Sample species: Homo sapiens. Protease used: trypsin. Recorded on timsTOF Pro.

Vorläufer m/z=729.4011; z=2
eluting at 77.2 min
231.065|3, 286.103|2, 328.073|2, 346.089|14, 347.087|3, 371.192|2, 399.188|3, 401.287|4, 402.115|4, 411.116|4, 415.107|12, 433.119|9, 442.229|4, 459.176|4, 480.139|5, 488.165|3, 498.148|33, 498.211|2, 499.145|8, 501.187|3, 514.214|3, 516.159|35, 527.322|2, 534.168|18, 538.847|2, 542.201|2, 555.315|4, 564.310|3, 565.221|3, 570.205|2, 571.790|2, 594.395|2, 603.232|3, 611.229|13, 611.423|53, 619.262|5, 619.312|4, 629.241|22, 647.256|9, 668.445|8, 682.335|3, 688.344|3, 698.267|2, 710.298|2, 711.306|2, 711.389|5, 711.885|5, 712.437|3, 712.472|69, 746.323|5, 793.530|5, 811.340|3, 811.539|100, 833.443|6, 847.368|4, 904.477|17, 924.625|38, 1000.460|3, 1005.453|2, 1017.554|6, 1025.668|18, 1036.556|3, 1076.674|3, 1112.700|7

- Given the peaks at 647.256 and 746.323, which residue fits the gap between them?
  Taking the difference yields 99.067, in agreement with valine (V), residue mass 99.068.

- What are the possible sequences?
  {"DDDSTIVTPIILR": 0.99}

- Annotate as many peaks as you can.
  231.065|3 b(2), 286.103|2 unassigned, 328.073|2 b(3)-H2O, 346.089|14 b(3), 347.087|3 unassigned, 371.192|2 unassigned, 399.188|3 unassigned, 401.287|4 y(3), 402.115|4 unassigned, 411.116|4 unassigned, 415.107|12 b(4)-H2O, 433.119|9 b(4), 442.229|4 unassigned, 459.176|4 unassigned, 480.139|5 unassigned, 488.165|3 unassigned, 498.148|33 unassigned, 498.211|2 unassigned, 499.145|8 unassigned, 501.187|3 unassigned, 514.214|3 unassigned, 516.159|35 b(5)-H2O, 527.322|2 unassigned, 534.168|18 b(5), 538.847|2 unassigned, 542.201|2 unassigned, 555.315|4 unassigned, 564.310|3 unassigned, 565.221|3 unassigned, 570.205|2 unassigned, 571.790|2 unassigned, 594.395|2 y(5)-NH3, 603.232|3 unassigned, 611.229|13 unassigned, 611.423|53 y(5), 619.262|5 a(6), 619.312|4 unassigned, 629.241|22 b(6)-H2O, 647.256|9 b(6), 668.445|8 unassigned, 682.335|3 unassigned, 688.344|3 unassigned, 698.267|2 unassigned, 710.298|2 unassigned, 711.306|2 unassigned, 711.389|5 unassigned, 711.885|5 unassigned, 712.437|3 unassigned, 712.472|69 y(6), 746.323|5 b(7), 793.530|5 y(7)-H2O, 811.340|3 unassigned, 811.539|100 y(7), 833.443|6 unassigned, 847.368|4 b(8), 904.477|17 unassigned, 924.625|38 y(8), 1000.460|3 unassigned, 1005.453|2 unassigned, 1017.554|6 unassigned, 1025.668|18 y(9), 1036.556|3 unassigned, 1076.674|3 unassigned, 1112.700|7 y(10)

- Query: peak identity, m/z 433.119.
  At m/z 433.119 the ion is b(4), which denotes the first 4 residues (DDDS), charge 1+.

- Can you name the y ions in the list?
  y3, y5, y6, y7, y8, y9 and y10.

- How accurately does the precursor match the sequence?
  The theoretical value, m/z 729.3959, yields a relative error of +7.1 ppm.